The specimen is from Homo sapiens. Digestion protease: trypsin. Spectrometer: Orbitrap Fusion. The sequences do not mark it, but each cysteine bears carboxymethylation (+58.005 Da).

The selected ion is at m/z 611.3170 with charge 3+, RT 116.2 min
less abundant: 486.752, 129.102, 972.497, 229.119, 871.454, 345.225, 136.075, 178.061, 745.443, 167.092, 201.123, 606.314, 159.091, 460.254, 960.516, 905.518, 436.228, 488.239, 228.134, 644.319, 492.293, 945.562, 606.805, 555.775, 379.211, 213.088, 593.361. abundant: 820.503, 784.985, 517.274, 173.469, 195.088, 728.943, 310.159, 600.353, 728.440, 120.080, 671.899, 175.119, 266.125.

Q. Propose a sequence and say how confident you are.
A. LDVQFSGLTK(bio)GDAVR
Confidence: 90%
Not ruled out: none

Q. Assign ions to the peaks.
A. 175.119 (y1+), 345.225 (y3+), 460.254 (y4+), 517.274 (y5+), 871.454 (y6+), 436.228 (y6++), 972.497 (y7+), 486.752 (y7++), 229.119 (b2+), 606.314 (y10-H2O++), 606.805 (y10-NH3++), 201.123 (a2+), 120.080 (immonium F)

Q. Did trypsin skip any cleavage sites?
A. No, none.

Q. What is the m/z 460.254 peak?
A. The peak at m/z 460.254 is assigned to y4+, which represents the last 4 residues (DAVR), charge 1+.

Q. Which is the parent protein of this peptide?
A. Filamin-A (FLNA, P21333), residues 907 to 921.